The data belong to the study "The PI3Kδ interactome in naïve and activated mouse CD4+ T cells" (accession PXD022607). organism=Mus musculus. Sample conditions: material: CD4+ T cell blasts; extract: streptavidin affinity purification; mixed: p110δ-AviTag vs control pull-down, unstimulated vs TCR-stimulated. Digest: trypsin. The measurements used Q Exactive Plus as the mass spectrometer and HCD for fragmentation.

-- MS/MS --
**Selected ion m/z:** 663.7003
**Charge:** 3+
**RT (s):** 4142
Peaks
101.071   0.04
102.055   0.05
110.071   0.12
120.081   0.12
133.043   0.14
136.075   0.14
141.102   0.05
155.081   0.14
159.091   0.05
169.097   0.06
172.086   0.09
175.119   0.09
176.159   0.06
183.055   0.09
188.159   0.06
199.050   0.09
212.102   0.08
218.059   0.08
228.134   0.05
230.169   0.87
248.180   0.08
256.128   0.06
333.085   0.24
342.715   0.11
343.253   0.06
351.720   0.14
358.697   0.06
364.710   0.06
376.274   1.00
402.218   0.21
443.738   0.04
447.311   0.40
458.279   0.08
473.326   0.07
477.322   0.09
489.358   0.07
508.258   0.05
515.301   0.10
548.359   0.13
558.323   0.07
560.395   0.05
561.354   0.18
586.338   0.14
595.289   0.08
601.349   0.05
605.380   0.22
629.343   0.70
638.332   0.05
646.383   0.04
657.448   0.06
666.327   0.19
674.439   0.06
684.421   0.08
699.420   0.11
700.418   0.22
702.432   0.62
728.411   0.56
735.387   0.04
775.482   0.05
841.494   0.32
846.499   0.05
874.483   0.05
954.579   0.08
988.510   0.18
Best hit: (tmt)-GDINVLLC(cam)GDPGTAK(tmt) as its M+1 isotope
Probability correct: 0.90
Modifications: a TMT 6/10/11-plex tag on the N-terminus, carbamidomethylation on C8 and a TMT 6/10/11-plex tag on K15
Share of listed intensity explained: 67%
Cleavages seen: 12 of 14
Precursor neutral mass: 1988.079 Da (M+1 peak)
Explained peaks:
imm C(cam)	133.043
int PG	155.081
int C(cam)G	218.059
int IN	228.134
intact tag	230.169
int PGT	256.128
int C(cam)GD	333.085
y5-H2O 2+	342.715
y5 2+	351.720
y1	376.274
b2	402.218
y2	447.311
b3	515.301
y3	548.359
a4	601.349
y4	605.380
b4	629.343
y5-H2O	684.421
a5	700.418
y5	702.432
b5	728.411
b6	841.494
y7	874.483
b7	954.579